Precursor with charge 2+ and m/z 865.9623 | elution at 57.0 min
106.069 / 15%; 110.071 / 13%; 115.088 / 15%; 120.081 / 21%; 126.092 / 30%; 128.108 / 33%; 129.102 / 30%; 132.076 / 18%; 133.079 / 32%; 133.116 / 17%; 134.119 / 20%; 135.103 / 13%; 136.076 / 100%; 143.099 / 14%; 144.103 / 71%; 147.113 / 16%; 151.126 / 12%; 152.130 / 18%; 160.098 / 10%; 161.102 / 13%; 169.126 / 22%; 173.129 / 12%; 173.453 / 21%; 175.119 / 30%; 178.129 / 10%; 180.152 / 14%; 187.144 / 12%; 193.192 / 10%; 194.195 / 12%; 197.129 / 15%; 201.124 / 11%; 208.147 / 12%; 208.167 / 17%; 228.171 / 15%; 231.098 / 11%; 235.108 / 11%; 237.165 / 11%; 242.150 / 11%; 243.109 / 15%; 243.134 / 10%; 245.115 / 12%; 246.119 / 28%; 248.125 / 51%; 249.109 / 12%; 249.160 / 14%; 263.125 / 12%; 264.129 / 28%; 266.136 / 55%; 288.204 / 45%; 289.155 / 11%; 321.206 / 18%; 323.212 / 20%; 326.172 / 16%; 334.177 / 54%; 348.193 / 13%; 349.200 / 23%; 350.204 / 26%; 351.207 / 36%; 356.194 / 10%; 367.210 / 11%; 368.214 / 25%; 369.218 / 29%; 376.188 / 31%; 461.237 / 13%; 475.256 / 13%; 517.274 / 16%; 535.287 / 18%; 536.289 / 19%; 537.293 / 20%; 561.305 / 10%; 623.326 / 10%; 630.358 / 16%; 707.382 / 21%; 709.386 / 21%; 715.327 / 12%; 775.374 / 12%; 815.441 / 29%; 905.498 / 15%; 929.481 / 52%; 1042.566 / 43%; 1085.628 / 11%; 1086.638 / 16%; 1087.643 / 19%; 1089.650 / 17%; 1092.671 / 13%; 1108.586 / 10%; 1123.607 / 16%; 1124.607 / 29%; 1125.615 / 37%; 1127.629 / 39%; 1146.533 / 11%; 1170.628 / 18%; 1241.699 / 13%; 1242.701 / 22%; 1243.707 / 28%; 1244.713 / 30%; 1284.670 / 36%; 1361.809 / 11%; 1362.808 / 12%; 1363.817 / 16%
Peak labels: 175.119 = y1; 288.204 = y2; 517.274 = y4; 630.358 = y5; 815.441 = y7; 929.481 = y8; 1042.566 = y9; 1170.628 = y10; 1284.670 = y11; 334.177 = b3; 561.305 = b5; 356.194 = internal INQ; 136.076 = imm. Y
Match: IGYINQLNGQINDLR
Match confidence: 0.99
Mods: none
Monoisotopic mass: 1729.9111 Da
Precursor neutral mass: 1729.910 Da
Residues whose order the peaks leave open: I1-Y3, G9-Q10, N12-D13

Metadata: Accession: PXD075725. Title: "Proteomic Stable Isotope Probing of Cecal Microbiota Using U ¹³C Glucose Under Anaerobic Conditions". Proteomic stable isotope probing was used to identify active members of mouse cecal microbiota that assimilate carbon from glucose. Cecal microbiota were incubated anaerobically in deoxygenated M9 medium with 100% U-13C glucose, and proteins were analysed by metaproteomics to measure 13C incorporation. Experimental condition: organism: mouse cecal microbiota; treatment: 100% U-13C glucose labelling; medium: deoxygenated M9 medium with 0.3 g/L sodium thioglycolate; setting: anaerobic incubation. Proteins were digested with trypsin. Instrument = Orbitrap Fusion Lumos; fragmentation = HCD.